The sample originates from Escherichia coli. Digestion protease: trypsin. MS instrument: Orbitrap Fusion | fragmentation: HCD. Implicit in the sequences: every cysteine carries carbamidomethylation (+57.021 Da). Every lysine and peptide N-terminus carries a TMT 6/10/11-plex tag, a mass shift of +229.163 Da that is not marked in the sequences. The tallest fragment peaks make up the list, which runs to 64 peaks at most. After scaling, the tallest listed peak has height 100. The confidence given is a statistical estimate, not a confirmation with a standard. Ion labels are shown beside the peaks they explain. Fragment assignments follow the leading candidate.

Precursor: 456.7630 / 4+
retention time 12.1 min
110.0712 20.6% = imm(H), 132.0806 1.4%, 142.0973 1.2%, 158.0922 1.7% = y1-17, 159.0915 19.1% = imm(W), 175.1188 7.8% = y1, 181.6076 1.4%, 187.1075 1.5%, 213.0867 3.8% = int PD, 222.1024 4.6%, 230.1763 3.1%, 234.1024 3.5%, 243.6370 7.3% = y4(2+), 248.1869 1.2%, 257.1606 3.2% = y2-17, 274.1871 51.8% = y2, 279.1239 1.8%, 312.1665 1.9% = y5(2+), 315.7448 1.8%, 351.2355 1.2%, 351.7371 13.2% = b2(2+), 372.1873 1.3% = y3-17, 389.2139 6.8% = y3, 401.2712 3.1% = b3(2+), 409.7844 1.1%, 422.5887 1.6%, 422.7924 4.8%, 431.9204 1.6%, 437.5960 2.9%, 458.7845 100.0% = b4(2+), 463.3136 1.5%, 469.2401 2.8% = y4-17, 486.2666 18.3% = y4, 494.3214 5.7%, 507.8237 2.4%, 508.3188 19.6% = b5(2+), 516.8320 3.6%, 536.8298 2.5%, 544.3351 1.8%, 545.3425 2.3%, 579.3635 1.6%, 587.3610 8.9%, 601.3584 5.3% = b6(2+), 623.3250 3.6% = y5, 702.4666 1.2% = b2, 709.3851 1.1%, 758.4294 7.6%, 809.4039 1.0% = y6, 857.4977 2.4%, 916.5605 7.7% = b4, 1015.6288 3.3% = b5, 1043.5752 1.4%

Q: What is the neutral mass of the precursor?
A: Taking the proton mass 1.00728 off the m/z and then multiplying by 4 gives 1823.023 Da.

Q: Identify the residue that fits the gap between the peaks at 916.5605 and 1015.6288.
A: Peak-to-peak difference 99.0683; matches valine (V), residue mass 99.0684.

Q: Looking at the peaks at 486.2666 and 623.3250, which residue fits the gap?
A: Difference 137.0584, in line with histidine (H) (residue mass 137.0589).

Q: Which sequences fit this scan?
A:
  KDVDVWHPDVR	99%

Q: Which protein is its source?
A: Oligopeptidase A (prlC, P27298), residues 382 to 392.